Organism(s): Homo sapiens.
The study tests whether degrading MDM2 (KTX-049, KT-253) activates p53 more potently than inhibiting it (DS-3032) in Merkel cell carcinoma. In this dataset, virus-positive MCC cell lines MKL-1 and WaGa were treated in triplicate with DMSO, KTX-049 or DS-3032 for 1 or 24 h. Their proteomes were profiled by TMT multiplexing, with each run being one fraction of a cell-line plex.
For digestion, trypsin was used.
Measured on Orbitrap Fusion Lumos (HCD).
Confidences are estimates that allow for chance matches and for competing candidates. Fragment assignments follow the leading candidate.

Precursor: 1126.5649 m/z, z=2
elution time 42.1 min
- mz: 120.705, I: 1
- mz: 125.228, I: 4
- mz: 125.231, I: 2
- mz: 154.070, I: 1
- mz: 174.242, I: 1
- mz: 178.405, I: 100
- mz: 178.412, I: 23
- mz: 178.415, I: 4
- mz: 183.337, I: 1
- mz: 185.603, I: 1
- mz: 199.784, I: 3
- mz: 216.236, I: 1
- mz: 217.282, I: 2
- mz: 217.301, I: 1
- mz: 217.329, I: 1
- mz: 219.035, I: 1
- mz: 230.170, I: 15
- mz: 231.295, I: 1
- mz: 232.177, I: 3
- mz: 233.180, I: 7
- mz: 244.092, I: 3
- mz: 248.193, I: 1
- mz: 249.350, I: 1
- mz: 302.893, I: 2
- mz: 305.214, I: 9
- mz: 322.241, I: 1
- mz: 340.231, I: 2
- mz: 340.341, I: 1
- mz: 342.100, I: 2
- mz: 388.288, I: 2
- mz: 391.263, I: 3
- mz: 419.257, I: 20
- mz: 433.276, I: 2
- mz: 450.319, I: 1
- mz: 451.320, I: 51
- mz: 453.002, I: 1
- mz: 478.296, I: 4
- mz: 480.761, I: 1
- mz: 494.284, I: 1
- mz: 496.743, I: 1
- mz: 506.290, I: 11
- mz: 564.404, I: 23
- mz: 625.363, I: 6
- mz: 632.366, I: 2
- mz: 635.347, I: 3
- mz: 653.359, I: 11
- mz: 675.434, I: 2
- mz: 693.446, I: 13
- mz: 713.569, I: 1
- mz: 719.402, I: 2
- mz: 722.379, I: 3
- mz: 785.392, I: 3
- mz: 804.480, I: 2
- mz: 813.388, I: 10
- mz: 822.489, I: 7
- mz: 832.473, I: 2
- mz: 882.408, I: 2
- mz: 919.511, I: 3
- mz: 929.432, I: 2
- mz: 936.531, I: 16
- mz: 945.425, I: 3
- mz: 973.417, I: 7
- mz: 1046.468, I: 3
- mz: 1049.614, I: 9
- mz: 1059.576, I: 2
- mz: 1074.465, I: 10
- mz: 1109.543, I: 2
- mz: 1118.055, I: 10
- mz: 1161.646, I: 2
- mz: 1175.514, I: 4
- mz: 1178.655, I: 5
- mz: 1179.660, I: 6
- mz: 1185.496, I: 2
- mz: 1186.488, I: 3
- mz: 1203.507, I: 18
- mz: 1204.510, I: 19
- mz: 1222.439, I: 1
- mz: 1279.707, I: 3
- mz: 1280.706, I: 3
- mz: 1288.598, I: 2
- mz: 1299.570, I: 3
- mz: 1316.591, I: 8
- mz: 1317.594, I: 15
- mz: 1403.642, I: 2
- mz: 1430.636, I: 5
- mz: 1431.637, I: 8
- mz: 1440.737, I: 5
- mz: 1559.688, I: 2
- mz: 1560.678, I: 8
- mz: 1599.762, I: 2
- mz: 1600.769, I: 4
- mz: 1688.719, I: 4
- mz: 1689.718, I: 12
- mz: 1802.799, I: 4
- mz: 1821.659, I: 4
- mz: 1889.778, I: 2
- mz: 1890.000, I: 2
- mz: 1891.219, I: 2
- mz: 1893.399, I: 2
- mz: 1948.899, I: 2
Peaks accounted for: int. NE = 244.092 | intact tag = 305.214 | a1 = 391.263 | b1 = 419.257 | y1 = 451.320 | a2 = 478.296 | b2 = 506.290 | y2 = 564.404 | a3 = 625.363 | b3-H2O = 635.347 | b3 = 653.359 | y3-H2O = 675.434 | y3 = 693.446 | a4 = 785.392 | y4-H2O = 804.480 | b4 = 813.388 | y4 = 822.489 | y5-NH3 = 919.511 | y5 = 936.531 | a5 = 945.425 | b5 = 973.417 | a6 = 1046.468 | y6 = 1049.614 | b6 = 1074.465 | precursor-NH3++ = 1118.055 | a7 = 1175.514 | y7 = 1178.655 | y7 M+1 = 1179.660 | b7-H2O = 1185.496 | b7-NH3 = 1186.488 | b7 = 1203.507 | b7 M+1 = 1204.510 | y8 = 1279.707 | y8 M+1 = 1280.706 | a8 = 1288.598 | b8-NH3 = 1299.570 | b8 = 1316.591 | b9 = 1430.636 | b9 M+1 = 1431.637 | b10 = 1559.688 | y10 = 1599.762 | b11 = 1688.719
Plausible peptides:
1. [TMTpro]-NSFC[Carbamidomethyl]C[Carbamidomethyl]TELNEEIK[TMTpro] (99%)
Modified residues: a TMTpro tag on the N-terminus, carbamidomethylation on C4, carbamidomethylation on C5 and a TMTpro tag on K13
Elemental formula: C83[13C]14H156N20[15N]4O32S2
Share of listed intensity explained: 55%
Cleavages seen: 12 of 12
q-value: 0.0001
From protein: Histone-lysine N-methyltransferase SETD2 (SETD2, Q9BYW2)
Position in protein: 571-583
Species: Homo sapiens
Order not shown by the fragments: none